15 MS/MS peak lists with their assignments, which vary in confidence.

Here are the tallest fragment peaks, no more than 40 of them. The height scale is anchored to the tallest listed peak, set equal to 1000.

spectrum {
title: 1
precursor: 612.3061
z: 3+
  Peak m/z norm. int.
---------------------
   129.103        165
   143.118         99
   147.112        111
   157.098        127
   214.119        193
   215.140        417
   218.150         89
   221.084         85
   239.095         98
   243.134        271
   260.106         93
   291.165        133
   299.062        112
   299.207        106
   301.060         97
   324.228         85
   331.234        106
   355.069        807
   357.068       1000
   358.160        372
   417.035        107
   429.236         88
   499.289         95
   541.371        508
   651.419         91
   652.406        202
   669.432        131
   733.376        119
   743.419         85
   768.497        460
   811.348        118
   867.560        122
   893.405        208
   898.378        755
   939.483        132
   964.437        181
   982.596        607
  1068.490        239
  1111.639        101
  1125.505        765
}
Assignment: KIADAIMQAC(+57.02)DDVISGK
Confidence: very likely
Not ruled out: -
Modified residues: carbamidomethylation on C10; Chemical formula: C76H131N21O27S2; Protein: fumarate hydratase (LOC113495603, A0A7E5VPI4); Protein's organism: Trichoplusia ni; Neutral mass: 1833.896 Da; Residues the ladder does not order: K1-A5, I6-M7, D11-I14, S15-G16
Fragment ions:
- 129.103: y_1-H2O
- 147.112: y_1
- 291.165: y_3
- 499.289: b_5
- 733.376: y_7
- 743.419: b_7
- 893.405: y_8
- 964.437: y_9

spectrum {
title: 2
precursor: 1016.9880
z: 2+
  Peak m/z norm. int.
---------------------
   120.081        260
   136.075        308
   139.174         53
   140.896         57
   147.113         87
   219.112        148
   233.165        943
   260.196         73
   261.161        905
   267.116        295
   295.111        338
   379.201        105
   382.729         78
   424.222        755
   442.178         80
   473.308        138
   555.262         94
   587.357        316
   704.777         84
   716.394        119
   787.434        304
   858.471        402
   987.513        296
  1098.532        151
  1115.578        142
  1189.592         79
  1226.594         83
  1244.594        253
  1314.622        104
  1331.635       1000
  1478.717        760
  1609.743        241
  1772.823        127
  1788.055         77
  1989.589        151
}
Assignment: FIYMFSEQEAAENNVLK
Confidence: near certain
Not ruled out: -
Modified residues: none; Chemical formula: C92H137N21O29S; Protein: UDP-glucuronosyltransferase (LOC113499670, A0A7E5W709); Protein's organism: Trichoplusia ni; Neutral mass: 2031.961 Da; Residues the ladder does not order: F1-I2, N14-V15
Fragment ions:
- 120.081: immonium F
- 136.075: immonium Y
- 147.113: y_1
- 233.165: a_2
- 260.196: y_2
- 261.161: b_2
- 267.116: int(YM-CO)
- 295.111: int(YM)
- 424.222: b_3
- 442.178: int(YMF)
- 473.308: y_4
- 555.262: b_4
- 587.357: y_5
- 716.394: y_6
- 787.434: y_7
- 858.471: y_8
- 987.513: y_9
- 1098.532: y_10-NH3
- 1115.578: y_10
- 1226.594: y_11-H2O
- 1244.594: y_11
- 1314.622: y_12-NH3
- 1331.635: y_12
- 1478.717: y_13
- 1609.743: y_14
- 1772.823: y_15

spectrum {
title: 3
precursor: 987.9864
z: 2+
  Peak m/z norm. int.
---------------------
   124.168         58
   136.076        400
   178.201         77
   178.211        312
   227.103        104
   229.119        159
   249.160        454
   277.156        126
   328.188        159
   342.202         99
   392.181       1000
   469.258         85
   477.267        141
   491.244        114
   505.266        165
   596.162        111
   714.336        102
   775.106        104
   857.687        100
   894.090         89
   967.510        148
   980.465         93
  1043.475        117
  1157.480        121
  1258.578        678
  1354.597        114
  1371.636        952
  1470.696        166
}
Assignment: YIDLVITNNNTDTTYSK
Confidence: very likely
Not ruled out: -
Modified residues: none; Chemical formula: C86H135N21O32; Protein: MAGUK p55 subfamily member 6 isoform X1 (LOC113501000, A0A7E5WBG9); Protein's organism: Trichoplusia ni; Neutral mass: 1973.958 Da; Residues the ladder does not order: Y1-I2, T7-N8, N9-T11, D12-K17
Fragment ions:
- 136.076: immonium Y
- 229.119: int(ID)
- 249.160: a_2
- 277.156: b_2
- 328.188: int(DLV)
- 342.202: int(IDL)
- 392.181: b_3
- 505.266: b_4
- 714.336: y_6
- 1043.475: y_9
- 1258.578: y_11
- 1354.597: y_12-NH3
- 1371.636: y_12
- 1470.696: y_13

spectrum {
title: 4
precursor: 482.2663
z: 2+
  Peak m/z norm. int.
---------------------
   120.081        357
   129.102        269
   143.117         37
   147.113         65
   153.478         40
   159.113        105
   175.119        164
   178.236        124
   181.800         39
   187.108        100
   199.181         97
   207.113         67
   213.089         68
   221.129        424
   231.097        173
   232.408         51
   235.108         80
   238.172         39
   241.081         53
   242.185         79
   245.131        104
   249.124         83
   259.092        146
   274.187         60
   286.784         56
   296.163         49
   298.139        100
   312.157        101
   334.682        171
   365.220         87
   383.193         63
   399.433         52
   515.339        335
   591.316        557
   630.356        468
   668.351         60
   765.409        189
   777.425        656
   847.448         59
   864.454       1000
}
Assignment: VSFDQLVR
Confidence: near certain
Not ruled out: -
Modified residues: none; Chemical formula: C43H70N12O13; Protein: GDP-mannose 4,6-dehydratase (LOC113503730, A0A7E5WLP2); Protein's organism: Trichoplusia ni; Neutral mass: 962.518 Da; Residues the ladder does not order: D4-L6
Fragment ions:
- 120.081: immonium F
- 159.113: a_2
- 175.119: y_1
- 187.108: b_2
- 207.113: int(SF-CO)
- 235.108: int(SF)
- 274.187: y_2
- 630.356: y_5
- 777.425: y_6
- 864.454: y_7

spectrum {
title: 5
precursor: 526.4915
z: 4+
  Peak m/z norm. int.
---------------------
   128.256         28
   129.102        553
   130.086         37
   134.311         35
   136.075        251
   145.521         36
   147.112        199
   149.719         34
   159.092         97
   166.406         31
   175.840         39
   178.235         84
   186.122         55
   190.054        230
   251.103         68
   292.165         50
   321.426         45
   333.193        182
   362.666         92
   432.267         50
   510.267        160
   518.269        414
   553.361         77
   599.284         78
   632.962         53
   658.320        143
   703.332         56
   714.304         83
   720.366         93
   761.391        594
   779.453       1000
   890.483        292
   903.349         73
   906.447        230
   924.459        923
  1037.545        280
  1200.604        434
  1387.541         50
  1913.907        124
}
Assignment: (+42.01)-M(+15.99)KPSGGGDDYEEPEHLRK
Confidence: very likely
Not ruled out: -
Modified residues: acetylation on the N-terminus and oxidation on M1; Chemical formula: C88H135N25O33S; Protein: LOW QUALITY PROTEIN: heterogeneous nuclear ribonucleoprotein A1, A2/B1 homolog (LOC113505806, A0A7E5WUC4); Protein's organism: Trichoplusia ni; Neutral mass: 2101.937 Da; Residues the ladder does not order: K2-D8, P13-E14, H15-R17
Fragment ions:
- 129.102: y_1-H2O
- 130.086: y_1-NH3
- 136.075: immonium Y
- 147.112: y_1
- 190.054: b_1
- 333.193: y_5-NH3^2
- 510.267: y_8-H2O^2
- 553.361: y_4
- 658.320: y_10^2
- 779.453: y_6
- 890.483: y_7-H2O
- 903.349: b_9
- 1037.545: y_8
- 1200.604: y_9
- 1913.907: y_17

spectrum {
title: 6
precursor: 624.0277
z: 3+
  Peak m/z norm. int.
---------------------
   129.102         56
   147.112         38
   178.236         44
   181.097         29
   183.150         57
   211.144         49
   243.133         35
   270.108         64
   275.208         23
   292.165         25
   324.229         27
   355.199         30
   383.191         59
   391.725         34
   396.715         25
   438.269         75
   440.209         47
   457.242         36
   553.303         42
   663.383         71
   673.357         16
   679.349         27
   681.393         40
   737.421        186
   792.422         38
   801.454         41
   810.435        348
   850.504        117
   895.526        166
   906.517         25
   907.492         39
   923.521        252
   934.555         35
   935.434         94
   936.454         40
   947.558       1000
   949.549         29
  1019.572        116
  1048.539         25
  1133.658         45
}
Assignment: KPEIISNLPKVIFDEK
Confidence: very likely
Not ruled out: -
Modified residues: none; Chemical formula: C87H144N20O25; Protein: Anillin isoform X1 (LOC118277085, A0A9R0EQY1); Protein's organism: Spodoptera frugiperda; Neutral mass: 1869.061 Da; Residues the ladder does not order: K1-E3, I4-N7, P9-E15
Fragment ions:
- 129.102: y_1-H2O
- 147.112: y_1
- 355.199: b_3
- 391.725: b_7^2
- 895.526: b_8

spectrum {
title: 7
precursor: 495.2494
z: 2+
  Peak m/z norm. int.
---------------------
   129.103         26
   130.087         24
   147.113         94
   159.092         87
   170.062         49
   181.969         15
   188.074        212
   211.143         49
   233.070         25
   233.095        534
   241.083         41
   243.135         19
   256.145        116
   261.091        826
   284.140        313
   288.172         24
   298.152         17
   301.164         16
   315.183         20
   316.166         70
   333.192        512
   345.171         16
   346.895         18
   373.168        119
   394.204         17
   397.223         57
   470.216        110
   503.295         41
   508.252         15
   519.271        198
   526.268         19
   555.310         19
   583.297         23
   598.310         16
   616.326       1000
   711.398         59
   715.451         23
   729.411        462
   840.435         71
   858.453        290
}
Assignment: MELPWWK
Confidence: near certain
Not ruled out: -
Modified residues: none; Chemical formula: C49H68N10O10S; Neutral mass: 988.484 Da; Residues the ladder does not order: none
Fragment ions:
- 129.103: y_1-H2O
- 130.087: y_1-NH3
- 147.113: y_1
- 159.092: immonium W
- 211.143: int(LP)
- 233.095: a_2
- 243.135: int(EL)
- 256.145: int(PW-CO)
- 261.091: b_2
- 284.140: int(PW)
- 315.183: y_2-H2O
- 316.166: y_2-NH3
- 333.192: y_2
- 345.171: int(WW-CO)
- 373.168: int(WW)
- 397.223: int(LPW)
- 470.216: int(PWW)
- 519.271: y_3
- 526.268: int(ELPW)
- 616.326: y_4
- 729.411: y_5
- 840.435: y_6-H2O
- 858.453: y_6

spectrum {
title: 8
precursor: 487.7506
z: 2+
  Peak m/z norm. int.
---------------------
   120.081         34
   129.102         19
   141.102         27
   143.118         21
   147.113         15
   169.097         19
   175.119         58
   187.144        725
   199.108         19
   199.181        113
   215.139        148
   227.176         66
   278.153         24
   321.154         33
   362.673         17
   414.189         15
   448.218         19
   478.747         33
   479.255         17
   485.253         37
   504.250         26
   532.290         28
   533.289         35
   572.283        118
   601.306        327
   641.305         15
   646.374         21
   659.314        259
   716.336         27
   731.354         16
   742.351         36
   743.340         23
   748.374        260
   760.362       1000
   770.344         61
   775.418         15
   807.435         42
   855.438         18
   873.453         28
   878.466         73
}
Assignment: TLTSSFYR
Confidence: near certain
Not ruled out: -
Modified residues: none; Chemical formula: C44H67N11O14; Neutral mass: 973.487 Da; Residues the ladder does not order: F6-Y7
Fragment ions:
- 120.081: immonium F
- 175.119: y_1
- 187.144: a_2
- 215.139: b_2
- 321.154: y_2-NH3
- 478.747: p-H2O^2
- 485.253: y_3
- 572.283: y_4
- 641.305: y_5-H2O
- 659.314: y_5
- 742.351: y_6-H2O
- 743.340: y_6-NH3
- 760.362: y_6
- 855.438: y_7-H2O
- 873.453: y_7

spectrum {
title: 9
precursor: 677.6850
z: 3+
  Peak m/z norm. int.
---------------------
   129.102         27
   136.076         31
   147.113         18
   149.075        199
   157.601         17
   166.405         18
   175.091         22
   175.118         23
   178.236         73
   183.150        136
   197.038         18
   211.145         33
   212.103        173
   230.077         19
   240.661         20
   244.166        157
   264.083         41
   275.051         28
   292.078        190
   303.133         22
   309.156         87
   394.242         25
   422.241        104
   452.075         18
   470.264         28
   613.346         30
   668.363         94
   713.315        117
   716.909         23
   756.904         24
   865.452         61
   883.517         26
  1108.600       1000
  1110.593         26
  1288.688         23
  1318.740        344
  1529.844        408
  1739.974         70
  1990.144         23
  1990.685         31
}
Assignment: MC(+57.02)PLPNPIPTNKPTPEPK
Confidence: very likely
Not ruled out: -
Modified residues: carbamidomethylation on C2; Chemical formula: C90H147N23O26S2; Neutral mass: 2030.033 Da; Residues the ladder does not order: M1-C2, P3-L4, P5-N6, P7-I8, P9-K12, P13-T14, P15-E16
Fragment ions:
- 129.102: y_1-H2O
- 147.113: y_1
- 183.150: int(PL-CO)
- 211.145: int(PL)
- 212.103: int(PN)
- 244.166: y_2
- 264.083: a_2
- 292.078: b_2
- 309.156: int(PNP)
- 422.241: int(PLPN)
- 470.264: y_4
- 668.363: y_6
- 713.315: b_6
- 756.904: y_14-NH3^2
- 1108.600: y_10
- 1318.740: y_12
- 1529.844: y_14
- 1739.974: y_16

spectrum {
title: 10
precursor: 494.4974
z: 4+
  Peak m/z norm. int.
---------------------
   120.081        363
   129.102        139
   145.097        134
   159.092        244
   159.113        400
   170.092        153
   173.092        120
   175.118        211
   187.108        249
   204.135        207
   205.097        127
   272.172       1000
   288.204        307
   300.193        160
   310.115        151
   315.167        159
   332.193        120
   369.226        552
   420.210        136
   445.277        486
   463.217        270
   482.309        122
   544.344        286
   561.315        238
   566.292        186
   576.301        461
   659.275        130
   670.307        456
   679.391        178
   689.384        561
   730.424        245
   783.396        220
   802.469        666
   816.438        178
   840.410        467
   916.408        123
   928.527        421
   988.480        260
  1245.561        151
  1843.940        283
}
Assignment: MGNRTDDKEPTWVLQGK
Confidence: very likely
Not ruled out: -
Modified residues: none; Chemical formula: C84H135N25O28S; Protein: RNA polymerase II transcriptional coactivator-like (LOC113502871, A0A7E5WI86); Protein's organism: Trichoplusia ni; Neutral mass: 1973.960 Da; Residues the ladder does not order: G2-E9, P10-T11, G16-K17
Fragment ions:
- 129.102: y_1-H2O
- 159.092: immonium W
- 187.108: y_2-NH3
- 204.135: y_2
- 315.167: y_3-NH3
- 332.193: y_3
- 445.277: y_4
- 544.344: y_5
- 730.424: y_6
- 928.527: y_8
- 1245.561: b_11
- 1843.940: y_16

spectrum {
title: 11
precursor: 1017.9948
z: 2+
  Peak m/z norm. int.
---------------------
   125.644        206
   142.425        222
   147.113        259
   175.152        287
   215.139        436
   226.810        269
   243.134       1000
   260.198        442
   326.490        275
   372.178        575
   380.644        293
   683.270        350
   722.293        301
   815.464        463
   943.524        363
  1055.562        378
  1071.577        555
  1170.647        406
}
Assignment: IEEMNTM(+15.99)VQQQQEAVIK
Confidence: likely
Not ruled out: IEEM(+15.99)NTMVQQQQEAVIK (long shot)
Localization is not certain.
Protein: V-type proton ATPase subunit G (LOC113493730, A0A7E5VH41); Protein's organism: Trichoplusia ni; Neutral mass: 2033.975 Da
Fragment ions (top candidate):
- 147.113: y_1
- 215.139: a_2
- 243.134: b_2
- 260.198: y_2
- 372.178: b_3
- 815.464: y_7
- 943.524: y_8
- 1071.577: y_9
- 1170.647: y_10

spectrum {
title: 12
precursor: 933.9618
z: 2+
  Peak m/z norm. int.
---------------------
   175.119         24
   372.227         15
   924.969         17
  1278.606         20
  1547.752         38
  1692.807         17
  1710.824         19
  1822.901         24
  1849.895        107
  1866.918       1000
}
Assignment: RYPATAEGMITSWVER
Confidence: very likely
Not ruled out: -
Modified residues: none; Chemical formula: C82H127N23O25S; Protein: Dipeptidyl peptidase 3 (LOC113495042, A0A7E5VMK3); Protein's organism: Trichoplusia ni; Neutral mass: 1865.909 Da; Residues the ladder does not order: P3-S12, W13-E15
Fragment ions:
- 175.119: y_1
- 1278.606: b_12
- 1547.752: y_14
- 1692.807: b_15
- 1710.824: y_15
- 1866.918: p

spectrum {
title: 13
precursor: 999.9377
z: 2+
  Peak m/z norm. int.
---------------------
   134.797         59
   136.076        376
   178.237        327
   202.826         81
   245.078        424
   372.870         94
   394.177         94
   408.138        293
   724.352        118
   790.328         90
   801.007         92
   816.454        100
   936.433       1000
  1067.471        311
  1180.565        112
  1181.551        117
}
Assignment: DEYFTYLMPDGELYDK
Confidence: very likely
Not ruled out: -
Modified residues: none; Chemical formula: C92H127N17O31S; Protein: EIF-2-alpha kinase activator GCN1 (LOC113504678, A0A7E5WRW0); Protein's organism: Trichoplusia ni; Neutral mass: 1997.861 Da; Residues the ladder does not order: D1-E2, F4-Y6, P9-D10, G11-K16
Fragment ions:
- 136.076: immonium Y
- 245.078: b_2
- 408.138: b_3
- 724.352: y_6
- 936.433: y_8
- 1067.471: y_9
- 1180.565: y_10

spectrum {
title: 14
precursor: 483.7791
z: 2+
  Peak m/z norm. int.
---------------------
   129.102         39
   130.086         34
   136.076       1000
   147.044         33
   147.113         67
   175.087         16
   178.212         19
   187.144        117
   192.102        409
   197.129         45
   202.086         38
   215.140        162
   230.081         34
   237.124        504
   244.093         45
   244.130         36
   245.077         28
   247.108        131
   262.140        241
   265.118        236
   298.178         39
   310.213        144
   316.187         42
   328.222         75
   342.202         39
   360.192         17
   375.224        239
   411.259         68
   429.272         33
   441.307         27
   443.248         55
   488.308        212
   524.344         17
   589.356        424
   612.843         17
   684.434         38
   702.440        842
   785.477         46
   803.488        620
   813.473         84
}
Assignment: YTLTLLDK
Confidence: near certain
Not ruled out: -
Modified residues: none; Chemical formula: C45H75N9O14; Protein: NFX1-type zinc finger-containing protein 1-like (LOC113498514, A0A7E5W1E6); Protein's organism: Trichoplusia ni; Neutral mass: 965.544 Da; Residues the ladder does not order: none
Fragment ions:
- 129.102: y_1-H2O
- 130.086: y_1-NH3
- 136.076: immonium Y
- 147.113: y_1
- 187.144: int(TL-CO)
- 197.129: int(TL-H2O)
- 215.140: int(TL)
- 237.124: a_2
- 244.130: y_2-H2O
- 247.108: b_2-H2O
- 262.140: y_2
- 265.118: b_2
- 298.178: int(TLT-H2O)
- 310.213: int(LTL-H2O)
- 316.187: int(TLT)
- 328.222: int(LTL)
- 342.202: int(LLD)
- 360.192: b_3-H2O
- 375.224: y_3
- 429.272: int(TLTL)
- 441.307: int(LTLL)
- 443.248: int(TLLD)
- 488.308: y_4
- 589.356: y_5
- 684.434: y_6-H2O
- 702.440: y_6
- 785.477: y_7-H2O
- 803.488: y_7

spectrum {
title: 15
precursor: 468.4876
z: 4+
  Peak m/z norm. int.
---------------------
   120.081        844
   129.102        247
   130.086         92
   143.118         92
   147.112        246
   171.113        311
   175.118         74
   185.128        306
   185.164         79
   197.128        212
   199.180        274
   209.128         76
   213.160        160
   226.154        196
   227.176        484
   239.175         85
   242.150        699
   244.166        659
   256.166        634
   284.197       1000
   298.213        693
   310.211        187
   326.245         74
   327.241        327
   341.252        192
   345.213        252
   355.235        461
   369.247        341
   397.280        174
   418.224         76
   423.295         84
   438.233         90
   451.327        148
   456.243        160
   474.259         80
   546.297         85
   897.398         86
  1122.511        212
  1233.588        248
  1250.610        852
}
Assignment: KPQDNLRPEGDFETPK
Confidence: very likely
Not ruled out: -
Modified residues: none; Chemical formula: C81H127N23O28; Neutral mass: 1869.921 Da; Residues the ladder does not order: K1-P2, Q3-D11
Fragment ions:
- 120.081: immonium F
- 129.102: y_1-H2O
- 130.086: y_1-NH3
- 147.112: y_1
- 209.128: b_2-NH3
- 226.154: b_2
- 244.166: y_2
- 345.213: y_3
- 418.224: b_7-NH3^2
- 456.243: y_4-H2O
- 474.259: y_4
- 1233.588: b_11-NH3
- 1250.610: b_11

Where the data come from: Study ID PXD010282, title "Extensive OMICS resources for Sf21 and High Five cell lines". The study's record names Spodoptera frugiperda and Trichoplusia ni. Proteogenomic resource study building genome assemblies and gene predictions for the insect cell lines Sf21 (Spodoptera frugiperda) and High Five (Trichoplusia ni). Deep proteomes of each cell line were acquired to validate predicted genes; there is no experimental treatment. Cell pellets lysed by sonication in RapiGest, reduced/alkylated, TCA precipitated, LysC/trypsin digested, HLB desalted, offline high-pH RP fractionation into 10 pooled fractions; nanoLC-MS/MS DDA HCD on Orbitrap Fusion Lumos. Protease used: trypsin. The peak lists were processed by MaxQuant, which moves fragments of known charge to their 1+ m/z.